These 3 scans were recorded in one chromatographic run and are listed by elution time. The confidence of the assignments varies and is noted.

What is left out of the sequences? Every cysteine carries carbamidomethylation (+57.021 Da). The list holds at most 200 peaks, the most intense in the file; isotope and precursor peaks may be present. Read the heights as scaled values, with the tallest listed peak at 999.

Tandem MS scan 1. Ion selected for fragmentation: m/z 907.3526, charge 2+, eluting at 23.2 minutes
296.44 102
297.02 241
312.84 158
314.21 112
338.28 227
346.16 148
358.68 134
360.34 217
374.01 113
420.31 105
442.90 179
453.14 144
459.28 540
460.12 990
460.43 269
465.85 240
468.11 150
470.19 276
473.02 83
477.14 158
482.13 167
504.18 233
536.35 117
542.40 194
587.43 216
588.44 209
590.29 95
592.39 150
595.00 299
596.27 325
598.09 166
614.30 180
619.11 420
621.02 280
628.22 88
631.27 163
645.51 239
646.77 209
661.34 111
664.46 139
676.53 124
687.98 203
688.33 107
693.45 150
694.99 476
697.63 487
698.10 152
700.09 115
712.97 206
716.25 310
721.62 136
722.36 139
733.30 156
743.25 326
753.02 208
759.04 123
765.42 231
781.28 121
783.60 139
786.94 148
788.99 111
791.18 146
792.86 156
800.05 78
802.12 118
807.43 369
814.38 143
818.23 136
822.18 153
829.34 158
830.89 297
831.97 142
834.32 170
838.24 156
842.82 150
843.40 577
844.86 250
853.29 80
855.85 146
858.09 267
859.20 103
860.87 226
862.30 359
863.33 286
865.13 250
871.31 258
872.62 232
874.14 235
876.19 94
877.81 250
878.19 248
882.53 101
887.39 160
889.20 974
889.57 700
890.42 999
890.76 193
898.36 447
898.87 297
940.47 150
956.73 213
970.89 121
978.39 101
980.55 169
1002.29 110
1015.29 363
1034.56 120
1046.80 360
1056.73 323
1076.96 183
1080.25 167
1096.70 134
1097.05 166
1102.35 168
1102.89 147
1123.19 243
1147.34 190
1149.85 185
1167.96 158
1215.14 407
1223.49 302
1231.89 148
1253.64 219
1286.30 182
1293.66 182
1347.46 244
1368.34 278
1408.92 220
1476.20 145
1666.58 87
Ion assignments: none made
Hits: no peptide assigned

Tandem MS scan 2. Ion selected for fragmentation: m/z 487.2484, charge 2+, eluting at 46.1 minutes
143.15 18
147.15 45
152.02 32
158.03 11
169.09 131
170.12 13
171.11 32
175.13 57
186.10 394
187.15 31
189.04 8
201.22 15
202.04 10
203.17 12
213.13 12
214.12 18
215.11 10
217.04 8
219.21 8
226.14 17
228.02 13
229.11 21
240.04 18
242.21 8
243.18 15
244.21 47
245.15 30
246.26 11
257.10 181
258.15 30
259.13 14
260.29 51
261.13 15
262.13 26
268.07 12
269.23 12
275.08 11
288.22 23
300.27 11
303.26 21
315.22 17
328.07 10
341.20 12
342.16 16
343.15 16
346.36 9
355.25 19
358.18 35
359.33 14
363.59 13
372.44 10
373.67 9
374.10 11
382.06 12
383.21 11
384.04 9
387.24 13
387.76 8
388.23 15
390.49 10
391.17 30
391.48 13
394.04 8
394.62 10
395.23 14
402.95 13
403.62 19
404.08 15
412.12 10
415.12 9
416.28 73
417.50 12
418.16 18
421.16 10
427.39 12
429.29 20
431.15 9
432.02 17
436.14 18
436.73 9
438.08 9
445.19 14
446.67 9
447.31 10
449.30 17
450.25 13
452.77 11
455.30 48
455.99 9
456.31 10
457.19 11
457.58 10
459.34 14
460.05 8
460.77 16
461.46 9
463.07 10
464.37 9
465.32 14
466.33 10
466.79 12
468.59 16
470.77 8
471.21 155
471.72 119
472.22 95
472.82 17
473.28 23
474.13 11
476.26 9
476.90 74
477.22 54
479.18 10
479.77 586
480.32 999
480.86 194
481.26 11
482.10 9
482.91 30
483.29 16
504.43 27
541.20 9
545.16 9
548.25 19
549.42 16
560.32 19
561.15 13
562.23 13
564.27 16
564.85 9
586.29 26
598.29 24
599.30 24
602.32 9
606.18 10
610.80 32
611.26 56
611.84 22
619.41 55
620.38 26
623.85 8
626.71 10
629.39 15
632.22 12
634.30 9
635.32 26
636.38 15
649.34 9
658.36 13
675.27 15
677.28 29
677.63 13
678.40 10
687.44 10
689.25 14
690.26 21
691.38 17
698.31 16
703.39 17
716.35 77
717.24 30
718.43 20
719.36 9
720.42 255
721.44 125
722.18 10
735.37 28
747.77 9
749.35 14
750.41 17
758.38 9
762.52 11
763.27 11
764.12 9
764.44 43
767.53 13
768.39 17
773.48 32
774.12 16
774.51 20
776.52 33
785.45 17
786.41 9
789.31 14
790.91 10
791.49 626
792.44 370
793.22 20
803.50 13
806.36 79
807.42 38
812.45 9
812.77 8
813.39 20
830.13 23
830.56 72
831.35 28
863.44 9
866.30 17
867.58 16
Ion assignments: none made
Hits: none found

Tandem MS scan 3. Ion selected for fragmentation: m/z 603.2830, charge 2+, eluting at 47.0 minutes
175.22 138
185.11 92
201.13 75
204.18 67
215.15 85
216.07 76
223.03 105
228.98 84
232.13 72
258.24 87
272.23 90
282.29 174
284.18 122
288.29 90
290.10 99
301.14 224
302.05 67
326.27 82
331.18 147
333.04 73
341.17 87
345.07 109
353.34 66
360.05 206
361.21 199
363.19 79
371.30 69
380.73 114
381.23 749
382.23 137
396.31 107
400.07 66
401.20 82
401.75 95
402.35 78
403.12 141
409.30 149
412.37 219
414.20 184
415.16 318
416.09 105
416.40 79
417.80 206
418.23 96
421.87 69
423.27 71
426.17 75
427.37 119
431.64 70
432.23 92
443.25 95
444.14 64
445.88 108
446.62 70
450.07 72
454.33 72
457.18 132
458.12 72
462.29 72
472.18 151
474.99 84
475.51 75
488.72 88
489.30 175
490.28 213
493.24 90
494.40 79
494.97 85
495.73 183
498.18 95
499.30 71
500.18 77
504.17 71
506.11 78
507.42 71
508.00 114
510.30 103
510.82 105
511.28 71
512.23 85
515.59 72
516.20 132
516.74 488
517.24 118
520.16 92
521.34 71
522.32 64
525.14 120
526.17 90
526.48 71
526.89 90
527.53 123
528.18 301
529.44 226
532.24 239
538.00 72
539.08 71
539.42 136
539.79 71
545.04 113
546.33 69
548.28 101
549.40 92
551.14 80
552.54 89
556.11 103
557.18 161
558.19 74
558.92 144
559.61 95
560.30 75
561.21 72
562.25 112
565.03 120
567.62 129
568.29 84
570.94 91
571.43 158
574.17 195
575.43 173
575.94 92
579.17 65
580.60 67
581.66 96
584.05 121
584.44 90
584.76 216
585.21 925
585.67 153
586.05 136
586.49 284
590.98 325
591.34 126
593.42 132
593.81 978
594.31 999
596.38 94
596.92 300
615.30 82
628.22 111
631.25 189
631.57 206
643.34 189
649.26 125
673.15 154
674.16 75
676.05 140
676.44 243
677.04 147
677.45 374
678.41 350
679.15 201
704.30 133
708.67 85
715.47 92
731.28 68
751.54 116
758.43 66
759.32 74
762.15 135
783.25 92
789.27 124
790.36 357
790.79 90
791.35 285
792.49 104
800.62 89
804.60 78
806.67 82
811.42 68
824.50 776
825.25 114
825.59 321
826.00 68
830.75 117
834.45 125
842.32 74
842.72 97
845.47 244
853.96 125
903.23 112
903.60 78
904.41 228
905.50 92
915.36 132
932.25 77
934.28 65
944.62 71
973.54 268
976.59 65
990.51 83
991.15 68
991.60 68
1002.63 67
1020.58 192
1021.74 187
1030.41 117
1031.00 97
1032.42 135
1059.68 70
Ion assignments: none made
Hits: unidentified

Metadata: Biological source: Prymnesium parvum. Experimental condition: strain: 12B1; material: lyophilized cell pellet; extract: tryptic peptides (urea/SDS lysate). Proteins were cut into peptides with trypsin. Fragmentation by CID; spectra measured on Orbitrap Fusion. Fragment m/z values are accurate only to about 0.5.